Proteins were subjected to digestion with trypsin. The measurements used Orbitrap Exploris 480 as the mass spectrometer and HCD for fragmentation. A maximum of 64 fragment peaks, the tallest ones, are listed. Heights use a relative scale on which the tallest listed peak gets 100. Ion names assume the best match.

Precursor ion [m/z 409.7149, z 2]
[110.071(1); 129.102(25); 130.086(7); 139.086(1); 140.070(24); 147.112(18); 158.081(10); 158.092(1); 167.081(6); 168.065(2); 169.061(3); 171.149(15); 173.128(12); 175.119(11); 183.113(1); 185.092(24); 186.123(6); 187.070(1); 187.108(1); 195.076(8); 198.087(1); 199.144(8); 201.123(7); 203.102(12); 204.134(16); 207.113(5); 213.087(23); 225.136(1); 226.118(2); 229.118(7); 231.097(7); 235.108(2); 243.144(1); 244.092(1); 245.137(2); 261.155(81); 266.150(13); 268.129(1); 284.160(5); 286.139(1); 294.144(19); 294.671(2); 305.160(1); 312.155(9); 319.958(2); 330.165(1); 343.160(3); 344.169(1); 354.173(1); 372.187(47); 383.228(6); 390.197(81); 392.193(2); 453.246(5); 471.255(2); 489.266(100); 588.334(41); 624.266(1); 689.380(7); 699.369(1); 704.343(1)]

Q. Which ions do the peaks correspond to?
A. [(147.112, "y1 +K"), (204.134, "y2 +G"), (261.155, "y3 +G"), (390.197, "y4 +E"), (489.266, "y5 +V"), (245.137, "y5^2"), (588.334, "y6 +V"), (294.671, "y6^2"), (689.380, "y7 +T"), (231.097, "b2 +ET"), (330.165, "b3 +V"), (129.102, "y1-18"), (130.086, "y1-17"), (186.123, "y2-18"), (187.108, "y2-17"), (243.144, "y3-18"), (372.187, "y4-18"), (471.255, "y5-18"), (213.087, "b2-18"), (312.155, "b3-18"), (203.102, "a2"), (169.061, "int. EG-18"), (171.149, "int. VV-28"), (173.128, "int. TV-28"), (183.113, "int. TV-18"), (187.070, "int. EG"), (199.144, "int. VV"), (201.123, "int. TV"), (229.118, "int. VE"), (244.092, "int. EGG"), (268.129, "int. VEG-18"), (286.139, "int. VEG"), (343.160, "int. VEGG")]

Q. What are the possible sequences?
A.
1) ETVVEGGK - 99%